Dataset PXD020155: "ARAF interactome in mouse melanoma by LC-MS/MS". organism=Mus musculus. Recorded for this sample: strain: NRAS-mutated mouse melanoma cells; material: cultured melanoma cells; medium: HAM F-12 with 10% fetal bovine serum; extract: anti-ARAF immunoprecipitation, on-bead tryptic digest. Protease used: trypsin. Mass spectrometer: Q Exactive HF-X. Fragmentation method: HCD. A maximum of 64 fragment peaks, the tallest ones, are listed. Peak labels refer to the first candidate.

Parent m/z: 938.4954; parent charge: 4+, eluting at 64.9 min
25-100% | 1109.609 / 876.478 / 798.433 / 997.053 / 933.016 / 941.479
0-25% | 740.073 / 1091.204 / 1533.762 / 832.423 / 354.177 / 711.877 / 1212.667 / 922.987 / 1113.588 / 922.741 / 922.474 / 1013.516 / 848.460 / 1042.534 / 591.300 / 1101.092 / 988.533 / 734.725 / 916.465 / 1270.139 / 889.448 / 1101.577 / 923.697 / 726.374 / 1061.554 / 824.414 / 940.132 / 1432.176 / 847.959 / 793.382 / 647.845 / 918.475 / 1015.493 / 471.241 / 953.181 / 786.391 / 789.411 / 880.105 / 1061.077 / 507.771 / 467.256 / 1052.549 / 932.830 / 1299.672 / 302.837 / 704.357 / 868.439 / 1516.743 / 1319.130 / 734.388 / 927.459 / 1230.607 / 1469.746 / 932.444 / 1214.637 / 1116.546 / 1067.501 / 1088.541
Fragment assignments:
ion	m/z
y15 2+	798.433
y16 2+ +V	847.959
y17 2+ +G	876.478
y18 2+ +I	933.016
y19 2+ +Q	997.053
y20 2+ +Q	1061.077
y21 2+ +P	1109.609
y21 3+	740.073
y24 2+ +SSM(ox)	1270.139
b6	704.357
b7 +Q	832.423
b10 +PIA	1113.588
b11 +V	1212.667
b12 +S	1299.672
b14 +SM(ox)	1533.762
y19-NH3 2+	988.533
y20-NH3 2+	1052.549
y21-NH3 2+	1101.092
b14-NH3	1516.743
internal-PQQ	354.177
y16 2+ 13C	848.460
Best match: LEGEFKQPIAVSSM(ox)PQQIGVPTSSLTQVVHSAGRR (confidence 90%)
Mods: oxidation on M14 | Calculated monoisotopic mass: 3749.9523 Da | Error: +0.1 ppm | Cleavages seen: 12 of 34 | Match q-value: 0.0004 | Protein: Serine/threonine-protein kinase WNK1 (Wnk1, P83741) | Position in protein: 1218-1252 | Protein's organism: Mus musculus | Neutral mass: 3749.952 Da | Order not shown by the fragments: L1-K6, P8-A10, S13-M14, P21-R35